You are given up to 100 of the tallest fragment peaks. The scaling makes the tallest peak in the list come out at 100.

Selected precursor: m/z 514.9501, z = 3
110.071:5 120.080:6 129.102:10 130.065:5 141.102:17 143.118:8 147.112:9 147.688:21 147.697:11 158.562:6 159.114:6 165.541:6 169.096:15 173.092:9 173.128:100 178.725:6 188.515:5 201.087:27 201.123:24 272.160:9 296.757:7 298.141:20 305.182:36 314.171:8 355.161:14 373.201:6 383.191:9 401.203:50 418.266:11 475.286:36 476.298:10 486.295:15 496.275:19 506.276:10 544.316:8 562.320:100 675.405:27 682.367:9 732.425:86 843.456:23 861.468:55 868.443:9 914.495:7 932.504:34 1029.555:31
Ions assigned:
  173.128 a2
  562.320 y6
  732.425 y8
  861.468 y9
  401.203 b4
  305.182 y3
  475.286 y5
  932.504 y10
  1029.555 y11
  201.087 internal AE
  675.405 y7
  201.123 b2
  843.456 y9-H2O
  298.141 internal PAE
  496.275 b5-H2O
  141.102 internal PA-CO
  169.096 internal PA
  355.161 internal PAEG
  418.266 y4
  506.276 y11-H2O^2+
  129.102 y1-H2O
  272.160 b3
  147.112 y1
  173.092 internal AE-CO
  383.191 b4-H2O
  868.443 b9
  314.171 internal AEI
  914.495 y10-H2O
Likeliest peptide: TVAEIPAEGLSGLGTK - 99%
PTMs: none
Formula: C67H115N17O24
Matched intensity: 85%
Cleavages seen: 13 of 15
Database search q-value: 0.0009
Measured neutral mass: 1541.828 Da
Peptide ends: one end was not made by the enzyme
Residues whose order the peaks leave open: T1-V2, G14-T15

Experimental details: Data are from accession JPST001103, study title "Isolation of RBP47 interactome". Organism(s): Arabidopsis thaliana. Conditions of this sample: material: leaf; extract: anti-GFP immunoprecipitate, on-bead tryptic digest. For digestion, trypsin was used. Measured on LTQ Orbitrap.